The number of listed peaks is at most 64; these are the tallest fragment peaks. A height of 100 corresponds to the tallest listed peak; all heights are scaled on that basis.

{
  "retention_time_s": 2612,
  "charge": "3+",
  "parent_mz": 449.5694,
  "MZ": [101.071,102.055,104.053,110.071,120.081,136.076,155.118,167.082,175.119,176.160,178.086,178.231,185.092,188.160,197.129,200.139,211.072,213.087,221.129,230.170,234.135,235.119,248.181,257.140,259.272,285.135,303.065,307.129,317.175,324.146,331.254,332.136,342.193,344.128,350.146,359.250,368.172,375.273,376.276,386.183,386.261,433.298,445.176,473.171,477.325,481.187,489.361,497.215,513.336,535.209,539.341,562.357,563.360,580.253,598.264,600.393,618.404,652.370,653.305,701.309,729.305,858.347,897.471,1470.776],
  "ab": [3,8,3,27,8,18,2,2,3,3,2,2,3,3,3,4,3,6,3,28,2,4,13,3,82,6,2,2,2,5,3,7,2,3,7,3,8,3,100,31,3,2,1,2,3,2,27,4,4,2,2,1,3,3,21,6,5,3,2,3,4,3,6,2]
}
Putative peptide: TFHPDMEIK(+229.16)
Confidence in the match: firm
Modified residues: a TMT 6/10/11-plex tag on K9
Calculated mass: 1345.6903 Da
Backbone bonds with an ion: 5 of 8
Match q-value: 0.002
Measured neutral mass: 1345.686 Da
Order taken from the database: T1-H3, P4-D5
What each peak is:
E immonium	102.055
M immonium	104.053
H immonium	110.071
F immonium	120.081
int PD-CO	185.092
int PD	213.087
a2	221.129
intact tag	230.170
int HP	235.119
int FH-CO	257.140
int FH	285.135
int PDM	344.128
int HPD	350.146
y1-NH3	359.250
b3-H2O	368.172
y1	376.276
b3	386.183
int PDME	473.171
int HPDM	481.187
y2	489.361
int FHPD	497.215
b5-H2O	580.253
b5	598.264
y3-H2O	600.393
y3	618.404
a6	701.309
b6	729.305
b7	858.347

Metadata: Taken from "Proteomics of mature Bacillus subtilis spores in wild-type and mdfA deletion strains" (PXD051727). Sample organism: Bacillus subtilis PY79. Sample conditions: strain: PY79; material: mature spores; extract: high pH reversed-phase peptide fraction; fraction: 2. The peptides result from digestion with trypsin. MS/MS acquired on Orbitrap Fusion.